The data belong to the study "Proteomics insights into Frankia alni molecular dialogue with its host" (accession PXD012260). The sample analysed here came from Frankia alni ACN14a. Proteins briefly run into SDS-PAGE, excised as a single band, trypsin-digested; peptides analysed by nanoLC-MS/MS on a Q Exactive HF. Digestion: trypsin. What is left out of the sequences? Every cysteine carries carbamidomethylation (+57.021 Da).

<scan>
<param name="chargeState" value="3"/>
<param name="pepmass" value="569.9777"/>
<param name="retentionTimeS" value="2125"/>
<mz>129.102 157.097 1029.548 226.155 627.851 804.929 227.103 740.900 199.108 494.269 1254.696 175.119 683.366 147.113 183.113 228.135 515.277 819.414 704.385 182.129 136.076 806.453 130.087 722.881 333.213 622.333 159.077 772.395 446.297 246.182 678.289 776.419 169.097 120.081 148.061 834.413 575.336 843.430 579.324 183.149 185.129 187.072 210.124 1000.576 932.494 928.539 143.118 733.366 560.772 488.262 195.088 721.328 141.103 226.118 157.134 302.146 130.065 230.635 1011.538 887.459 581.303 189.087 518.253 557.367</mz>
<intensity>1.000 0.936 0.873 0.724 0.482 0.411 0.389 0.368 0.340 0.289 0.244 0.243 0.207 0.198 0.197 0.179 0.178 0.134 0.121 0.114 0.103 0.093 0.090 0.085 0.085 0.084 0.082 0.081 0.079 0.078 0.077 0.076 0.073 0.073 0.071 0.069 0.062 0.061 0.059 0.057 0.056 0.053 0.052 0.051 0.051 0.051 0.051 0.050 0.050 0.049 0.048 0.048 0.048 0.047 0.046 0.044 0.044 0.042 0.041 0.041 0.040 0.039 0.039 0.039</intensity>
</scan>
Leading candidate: VGAPEPKPIDEELSVK - 99%
PTMs: none | Backbone bonds with an ion: 14 of 15 | Precursor neutral mass: 1706.911 Da | Cleavage: one end was not made by the enzyme | Stretches of unproven order: P4-E5
Matched peaks: 129.102 a2; 130.087 y1-NH3; 141.103 AP-CO internal; 147.113 y1; 157.097 b2; 169.097 AP internal; 199.108 PE-CO internal; 210.124 b3-H2O; 226.118 GAP internal; 226.155 PK internal; 227.103 PE internal; 228.135 b3; 246.182 y2; 333.213 y3; 446.297 y4; 494.269 y13 3+; 515.277 y9 2+; 575.336 y5; 579.324 y10 2+; 627.851 y11 2+; 683.366 y12-H2O 2+; 704.385 y6; 740.900 y13 2+; 804.929 y15 2+; 819.414 y7; 932.494 y8; 1011.538 y9-H2O; 1029.548 y9; 1254.696 y11